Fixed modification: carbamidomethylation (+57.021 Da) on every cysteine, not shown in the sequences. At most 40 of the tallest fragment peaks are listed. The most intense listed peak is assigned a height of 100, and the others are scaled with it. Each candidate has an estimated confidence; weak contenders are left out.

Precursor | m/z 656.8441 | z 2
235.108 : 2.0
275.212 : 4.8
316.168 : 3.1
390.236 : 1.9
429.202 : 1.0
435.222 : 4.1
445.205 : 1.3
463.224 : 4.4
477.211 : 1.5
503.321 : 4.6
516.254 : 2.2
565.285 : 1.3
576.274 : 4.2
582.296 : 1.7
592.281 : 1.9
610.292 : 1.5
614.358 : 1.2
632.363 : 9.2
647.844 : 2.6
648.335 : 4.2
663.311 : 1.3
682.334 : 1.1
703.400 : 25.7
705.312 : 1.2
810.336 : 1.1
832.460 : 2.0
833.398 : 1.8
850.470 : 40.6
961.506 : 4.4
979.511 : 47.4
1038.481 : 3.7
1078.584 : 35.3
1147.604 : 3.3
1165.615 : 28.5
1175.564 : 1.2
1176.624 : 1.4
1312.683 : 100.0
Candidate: FSVEFAQ(+0.98)LDKK, 99%
PTMs: deamidation on Q7; Share of listed intensity explained: 95%; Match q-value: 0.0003; Precursor neutral mass: 1311.674 Da; Order taken from the database: none
Marked peaks: 235.11 (b2), 275.21 (y2), 316.17 (b3-H2O), 390.24 (y3), 429.20 (int. AQ(+0.98)LD), 435.22 (a4), 445.21 (b4-H2O), 463.22 (b4), 503.32 (y4), 582.30 (a5), 592.28 (b5-H2O), 610.29 (b5), 614.36 (y5-H2O), 632.36 (y5), 647.84 (precursor-H2O++), 648.34 (precursor-NH3++), 663.31 (b6-H2O), 703.40 (y6), 832.46 (y7-H2O), 850.47 (y7), 961.51 (y8-H2O), 979.51 (y8), 1038.48 (b9), 1078.58 (y9), 1147.60 (y10-H2O), 1165.62 (y10), 1312.68 (precursor)

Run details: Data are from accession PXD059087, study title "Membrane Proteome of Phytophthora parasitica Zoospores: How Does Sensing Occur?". Biological source: Phytophthora nicotianae. Experimental condition: material: zoospore flagella membrane fraction; time: zoospore stage; medium: V8 liquid medium, then 2% water agar for 7 days, zoospores released in water; extract: membrane-enriched (Mem-PER), SDS-PAGE gel band in-gel tryptic digest. The sample was digested using trypsin. The mass spectrometer was timsTOF Pro.